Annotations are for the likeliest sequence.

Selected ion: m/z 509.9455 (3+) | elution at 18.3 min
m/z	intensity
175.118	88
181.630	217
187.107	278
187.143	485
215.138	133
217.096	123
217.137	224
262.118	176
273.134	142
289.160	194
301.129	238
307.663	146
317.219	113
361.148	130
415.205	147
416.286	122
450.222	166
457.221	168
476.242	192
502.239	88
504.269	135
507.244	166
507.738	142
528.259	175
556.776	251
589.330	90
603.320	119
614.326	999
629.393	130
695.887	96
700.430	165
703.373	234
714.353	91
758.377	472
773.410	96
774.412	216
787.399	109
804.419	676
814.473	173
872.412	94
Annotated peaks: a2 = 273.134, b2 = 301.129, y3 = 317.219, y4 = 416.286, b8 2+ = 450.222, b4 = 457.221, parent-NH3 3+ = 504.269, b9 2+ = 507.244, b5 = 528.259, b10 2+ = 556.776, y6 = 629.393, y13 2+ = 695.887, y7 = 700.430, b6 = 714.353, y8 = 814.473
Assignment: HYGVAK(cm)NANVVAVK
Est. probability: 75%
Measured neutral mass: 1526.815 Da

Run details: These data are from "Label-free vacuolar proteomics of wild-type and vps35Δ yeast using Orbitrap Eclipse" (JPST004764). organism=Saccharomyces cerevisiae. Sample conditions: strain: BY4741; material: isolated vacuoles; genotype: vps35 deletion; time: stationary phase. Cleavage enzyme: trypsin. The instrument in this experiment was Orbitrap Eclipse; ions were fragmented by HCD.